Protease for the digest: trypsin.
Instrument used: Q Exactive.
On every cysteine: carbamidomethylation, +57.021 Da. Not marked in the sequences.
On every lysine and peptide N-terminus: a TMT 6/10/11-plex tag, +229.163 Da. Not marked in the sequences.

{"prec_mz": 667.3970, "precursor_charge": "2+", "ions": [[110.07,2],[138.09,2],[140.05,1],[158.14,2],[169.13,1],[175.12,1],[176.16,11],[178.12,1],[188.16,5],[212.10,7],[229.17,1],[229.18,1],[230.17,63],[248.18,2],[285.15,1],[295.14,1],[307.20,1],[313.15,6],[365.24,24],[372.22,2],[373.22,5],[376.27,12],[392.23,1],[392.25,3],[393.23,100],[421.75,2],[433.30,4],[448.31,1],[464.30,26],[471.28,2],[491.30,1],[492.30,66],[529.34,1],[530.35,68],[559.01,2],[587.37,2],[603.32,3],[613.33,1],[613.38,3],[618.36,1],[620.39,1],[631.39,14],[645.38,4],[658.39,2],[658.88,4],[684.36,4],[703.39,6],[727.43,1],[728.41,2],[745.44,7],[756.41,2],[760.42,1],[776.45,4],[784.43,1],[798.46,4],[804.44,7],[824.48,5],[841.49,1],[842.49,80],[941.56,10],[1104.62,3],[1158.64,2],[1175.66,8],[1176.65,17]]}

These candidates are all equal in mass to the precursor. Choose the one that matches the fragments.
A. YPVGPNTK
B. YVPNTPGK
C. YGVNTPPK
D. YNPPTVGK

B
Matches among the b and y ions: 6 for A, 14 for B, 4 for C and 5 for D.

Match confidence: 99%
Peak labels: {"212.10": "internal-PN", "230.17": "tag ion", "295.14": "internal-PNT-H2O", "307.20": "y(4)-H2O++", "313.15": "internal-PNT", "365.24": "a(1)+", "373.22": "y(5)++", "376.27": "y(1)+", "393.23": "b(1)+", "421.75": "y(6)++", "433.30": "y(2)+", "464.30": "a(2)+", "471.28": "y(7)++", "492.30": "b(2)+", "530.35": "y(3)+", "613.38": "y(4)-H2O+", "631.39": "y(4)+", "658.39": "p-H2O++", "658.88": "p-NH3++", "703.39": "b(4)+", "727.43": "y(5)-H2O+", "728.41": "y(5)-NH3+", "745.44": "y(5)+", "776.45": "a(5)+", "804.44": "b(5)+", "824.48": "y(6)-H2O+", "842.49": "y(6)+", "941.56": "y(7)+"}